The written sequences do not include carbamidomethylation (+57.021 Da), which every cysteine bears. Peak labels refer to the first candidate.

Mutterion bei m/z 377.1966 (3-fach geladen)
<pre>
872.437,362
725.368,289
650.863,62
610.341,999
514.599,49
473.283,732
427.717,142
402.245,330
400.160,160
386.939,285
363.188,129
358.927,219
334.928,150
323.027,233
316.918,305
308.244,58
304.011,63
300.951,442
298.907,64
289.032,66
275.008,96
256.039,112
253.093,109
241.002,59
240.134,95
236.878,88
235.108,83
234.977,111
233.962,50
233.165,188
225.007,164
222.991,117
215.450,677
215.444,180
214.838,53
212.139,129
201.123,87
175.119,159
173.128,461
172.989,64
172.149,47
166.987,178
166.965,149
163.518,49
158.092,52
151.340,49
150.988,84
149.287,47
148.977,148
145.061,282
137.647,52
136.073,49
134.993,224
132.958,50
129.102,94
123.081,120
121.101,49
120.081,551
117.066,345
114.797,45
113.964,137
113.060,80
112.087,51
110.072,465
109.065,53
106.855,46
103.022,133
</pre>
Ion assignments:
175.12	y1 +R
402.25	y3 +NL
473.28	y4 +A
610.34	y5 +H
725.37	y6 +D
363.19	y6(2+)
872.44	y7 +F
145.06	b2 +GS
158.09	y1-17
427.72	y7-18(2+)
240.13	b3-18
117.07	a2
173.13	int SI-28
201.12	int SI
253.09	int DH
400.16	int FDH
110.07	immonium H
112.09	immonium R-17
120.08	immonium F
Candidate: GSIFDHANLR
Assignment confidence: 0.99
Formula: C49H76N16O15; Theoretical neutral mass: 1128.5676 Da; Precursor error: +0.3 ppm; Matched intensity: 49%; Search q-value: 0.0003; Source protein: Sll0274 protein (sll0274, P74392); Location: 83-92; Protein's organism: Synechocystis sp.; Precursor neutral mass: 1128.568 Da; Residues the ladder does not order: G1-S2, N8-L9

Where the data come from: The sample was taken from Synechocystis sp. PCC 6803. Recorded for this sample: strain: PCC 6803; material: cells; genotype: wild type with plasmid pVZ322S expressing Slr1079-3xFLAG; treatment: bait: Slr1079-3xFLAG; time: 24 h after rhamnose induction; medium: CD medium (high-density cultivation); extract: anti-FLAG co-immunoprecipitation eluate. The enzyme used for digestion was trypsin. Mass spectrometer: Q Exactive HF. These are deconvoluted peaks, so an ion of higher charge, the precursor included, can appear at its 1+ m/z.